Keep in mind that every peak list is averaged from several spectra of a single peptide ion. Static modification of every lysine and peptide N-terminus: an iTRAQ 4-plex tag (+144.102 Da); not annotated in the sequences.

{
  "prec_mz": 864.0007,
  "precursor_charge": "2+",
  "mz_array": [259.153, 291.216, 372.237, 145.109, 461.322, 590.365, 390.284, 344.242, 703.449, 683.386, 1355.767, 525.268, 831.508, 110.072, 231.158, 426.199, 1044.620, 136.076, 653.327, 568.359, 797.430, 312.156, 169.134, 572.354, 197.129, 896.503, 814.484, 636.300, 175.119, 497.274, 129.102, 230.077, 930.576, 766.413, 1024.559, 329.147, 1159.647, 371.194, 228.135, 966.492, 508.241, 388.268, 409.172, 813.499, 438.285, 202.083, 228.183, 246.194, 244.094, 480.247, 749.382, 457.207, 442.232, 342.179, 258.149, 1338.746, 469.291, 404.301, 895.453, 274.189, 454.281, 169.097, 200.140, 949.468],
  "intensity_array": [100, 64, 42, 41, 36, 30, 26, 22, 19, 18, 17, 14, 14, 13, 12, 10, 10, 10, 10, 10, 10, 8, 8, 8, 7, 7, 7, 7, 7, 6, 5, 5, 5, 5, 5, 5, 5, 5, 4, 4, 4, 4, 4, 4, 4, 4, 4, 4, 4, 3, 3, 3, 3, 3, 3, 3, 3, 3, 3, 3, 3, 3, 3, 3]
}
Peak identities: {"y_1": 291.216, "y_2": 390.284, "y_3": 461.322, "y_4": 590.365, "y_5": 703.449, "y_6": 831.508, "y_7": 930.576, "y_8": 1044.620, "y_9": 1159.647, "y_11": 1355.767, "b_1": 259.153, "b_2": 372.237, "b_3": 469.291, "b_4": 568.359, "b_5": 683.386, "b_6": 797.430, "b_7": 896.503, "b_8": 1024.559, "y_1-NH3": 274.189, "y_4-H2O": 572.354, "y_6-H2O": 813.499, "y_6-NH3": 814.484, "y_11-NH3": 1338.746, "a_1": 231.158, "a_2": 344.242, "internal PV-CO": 169.134, "internal PV": 197.129, "internal VQ-CO": 200.140, "internal DN-CO": 202.083, "internal VQ": 228.135, "internal DN": 230.077, "internal PVD": 312.156, "internal VDN": 329.147, "internal NVQ": 342.179, "internal QIE": 371.194, "internal PVDN": 426.199, "internal QIEA": 442.232, "internal DNVQ": 457.207, "internal PVDNV": 525.268, "internal PVDNVQ": 653.327, "whole tag": 145.109}
Best candidate: NIPVDNVQIEAVK
Confidence in the match: 99%
PTMs: only the fixed ones | Chemical formula: C71[13C]6H131N19[15N]2O23 | Monoisotopic mass: 1725.9869 Da | Explained intensity: 85% | Bond coverage: 12 of 12 | Order not fixed by the main ion series: none

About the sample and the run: The sample comes from Plasmodium falciparum. MS2 fragmentation method: HCD.